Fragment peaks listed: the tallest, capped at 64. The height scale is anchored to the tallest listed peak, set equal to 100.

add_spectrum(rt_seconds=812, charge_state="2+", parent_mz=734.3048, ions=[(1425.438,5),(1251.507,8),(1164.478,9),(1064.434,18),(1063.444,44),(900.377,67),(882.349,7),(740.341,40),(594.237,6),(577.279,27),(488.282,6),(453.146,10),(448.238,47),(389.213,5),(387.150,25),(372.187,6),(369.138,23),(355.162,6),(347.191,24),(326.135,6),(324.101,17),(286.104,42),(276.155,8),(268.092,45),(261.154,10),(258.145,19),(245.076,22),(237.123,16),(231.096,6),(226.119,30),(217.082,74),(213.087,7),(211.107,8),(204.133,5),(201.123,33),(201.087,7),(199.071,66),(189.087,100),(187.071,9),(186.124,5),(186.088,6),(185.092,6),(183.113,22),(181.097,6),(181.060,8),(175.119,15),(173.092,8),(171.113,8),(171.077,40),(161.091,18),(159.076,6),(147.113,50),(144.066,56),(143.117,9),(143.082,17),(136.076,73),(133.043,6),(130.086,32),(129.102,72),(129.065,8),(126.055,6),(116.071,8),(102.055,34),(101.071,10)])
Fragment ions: 102.055 [imm E]; 129.102 [y1-H2O]; 130.086 [y1-NH3]; 133.043 [imm C(cam)]; 136.076 [imm Y]; 147.113 [y1]; 173.092 [internal TA]; 189.087 [a2]; 199.071 [b2-H2O]; 201.087 [internal AE]; 213.087 [internal ET-H2O]; 217.082 [b2]; 231.096 [internal ET]; 258.145 [y2-H2O]; 276.155 [y2]; 286.104 [b3-H2O]; 324.101 [internal YC(+57.02)]; 347.191 [y3]; 387.150 [b4-H2O]; 448.238 [y4]; 577.279 [y5]; 740.341 [y6]; 882.349 [y7-H2O]; 900.377 [y7]; 1063.444 [y8]; 1164.478 [y9]; 1251.507 [y10]
Suggested sequence: DTSTYC(+57.02)YETAEK, 0.90
Modified residues: carbamidomethylation on C6
Theoretical neutral mass: 1466.5871 Da
Precursor mass error: +5.4 ppm
Intensity explained: 64%
Cleavages seen: 10 of 11
Source protein: Microtubule-associated protein 1B (MAP1B, P46821)
Neutral mass: 1466.595 Da
Order not shown by the fragments: D1-T2

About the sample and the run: The origin of the sample is Homo sapiens. Experimental condition: run type: fraction series; material: post-mortem brain tissue; clinical group: dementia; fraction: ERLIC fraction 13. For these spectra the fragmentation method was HCD.